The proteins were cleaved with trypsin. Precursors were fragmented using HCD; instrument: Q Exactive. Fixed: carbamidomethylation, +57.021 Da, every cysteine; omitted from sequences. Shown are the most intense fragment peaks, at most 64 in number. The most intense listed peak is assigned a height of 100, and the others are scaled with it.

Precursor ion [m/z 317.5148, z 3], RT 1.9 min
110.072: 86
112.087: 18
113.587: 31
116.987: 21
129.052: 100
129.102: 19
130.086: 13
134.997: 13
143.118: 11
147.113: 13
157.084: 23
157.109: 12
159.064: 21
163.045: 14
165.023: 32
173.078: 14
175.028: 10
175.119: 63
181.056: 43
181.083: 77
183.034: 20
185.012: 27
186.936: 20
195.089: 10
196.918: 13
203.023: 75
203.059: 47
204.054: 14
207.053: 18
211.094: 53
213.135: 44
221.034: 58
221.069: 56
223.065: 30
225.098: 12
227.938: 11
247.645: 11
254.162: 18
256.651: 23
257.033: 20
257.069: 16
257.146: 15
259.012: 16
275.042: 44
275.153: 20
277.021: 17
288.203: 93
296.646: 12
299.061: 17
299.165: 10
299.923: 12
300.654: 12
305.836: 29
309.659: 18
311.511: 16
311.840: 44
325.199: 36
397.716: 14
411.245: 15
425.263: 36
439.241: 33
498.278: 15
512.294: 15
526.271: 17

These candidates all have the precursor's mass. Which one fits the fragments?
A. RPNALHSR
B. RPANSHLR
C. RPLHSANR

Result: B, RPANSHLR.

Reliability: 99%
Peaks accounted for: {"y1": 175.119, "y2": 288.203, "y3": 425.263, "y3++": 213.135, "y4": 512.294, "y4++": 256.651, "y7++": 397.716, "b2": 254.162, "b3": 325.199, "b4": 439.241, "b5": 526.271, "y1-H2O": 157.109, "y4-H2O++": 247.645, "a4": 411.245, "a5": 498.278, "parent-H2O+++": 311.511, "parent-NH3+++": 311.840, "H immonium": 110.072, "R-NH3 immonium": 112.087}